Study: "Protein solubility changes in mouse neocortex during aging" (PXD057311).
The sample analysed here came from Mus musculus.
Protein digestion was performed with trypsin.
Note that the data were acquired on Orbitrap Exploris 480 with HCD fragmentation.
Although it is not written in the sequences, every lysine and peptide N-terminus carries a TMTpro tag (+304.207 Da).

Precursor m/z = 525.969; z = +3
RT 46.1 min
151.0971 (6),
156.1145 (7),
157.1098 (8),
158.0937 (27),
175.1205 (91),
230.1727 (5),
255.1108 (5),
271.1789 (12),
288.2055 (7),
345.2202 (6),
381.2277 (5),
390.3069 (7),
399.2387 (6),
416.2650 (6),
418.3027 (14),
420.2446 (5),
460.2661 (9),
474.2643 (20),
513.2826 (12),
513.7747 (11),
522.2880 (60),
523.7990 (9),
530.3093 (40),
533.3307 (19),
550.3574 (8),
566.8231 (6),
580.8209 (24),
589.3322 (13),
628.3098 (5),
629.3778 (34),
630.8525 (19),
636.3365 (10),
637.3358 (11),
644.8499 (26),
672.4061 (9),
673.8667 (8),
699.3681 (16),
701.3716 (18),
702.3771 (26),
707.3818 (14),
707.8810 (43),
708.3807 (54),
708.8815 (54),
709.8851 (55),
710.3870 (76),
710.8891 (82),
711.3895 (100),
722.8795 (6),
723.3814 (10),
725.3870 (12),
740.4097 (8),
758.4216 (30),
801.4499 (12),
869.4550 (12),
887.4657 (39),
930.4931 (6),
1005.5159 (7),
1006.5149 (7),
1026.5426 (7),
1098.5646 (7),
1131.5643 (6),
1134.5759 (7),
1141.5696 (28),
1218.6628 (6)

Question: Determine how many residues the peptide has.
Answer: Its length is 10 residues.

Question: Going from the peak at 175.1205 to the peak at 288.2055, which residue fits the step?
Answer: With a residue mass of 113.0841, leucine or isoleucine (L/I) matches the gap of 113.0850.

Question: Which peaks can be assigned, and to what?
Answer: y1 +R = 175.1205; y2 +L = 288.2055; y3 +Q = 416.2650; y4 +N = 530.3093; y5 +V = 629.3778; y6 +E = 758.4216; y7 +E = 887.4657; y8++ +R = 522.2880; b1 +I = 418.3027; b2 +D = 533.3307; b3++ +R = 345.2202; b5++ +EE = 474.2643; b6++ +V = 523.7990; b7++ +N = 580.8209; b8++ +Q = 644.8499; y1-H2O = 157.1098; y1-NH3 = 158.0937; y2-NH3 = 271.1789; y3-NH3 = 399.2387; y4-NH3 = 513.2826; y6-H2O = 740.4097; y7-H2O = 869.4550; y8-NH3 = 1026.5426; y8-NH3++ = 513.7747; y9-NH3 = 1141.5696; b3-NH3 = 672.4061; b4-NH3 = 801.4499; b5-NH3 = 930.4931; b8-NH3++ = 636.3365; a1 = 390.3069

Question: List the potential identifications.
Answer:
#1 IDREEVNQLR | 99%

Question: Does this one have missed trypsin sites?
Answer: 1 (after R3).

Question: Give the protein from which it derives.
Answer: Protocadherin 7 (Pcdh7, A0A0A6YY83), residues 373 to 382.

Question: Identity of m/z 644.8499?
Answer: m/z: 644.8499 | Ion: b8++ | Description: the first 8 residues (IDREEVNQ), charge 2+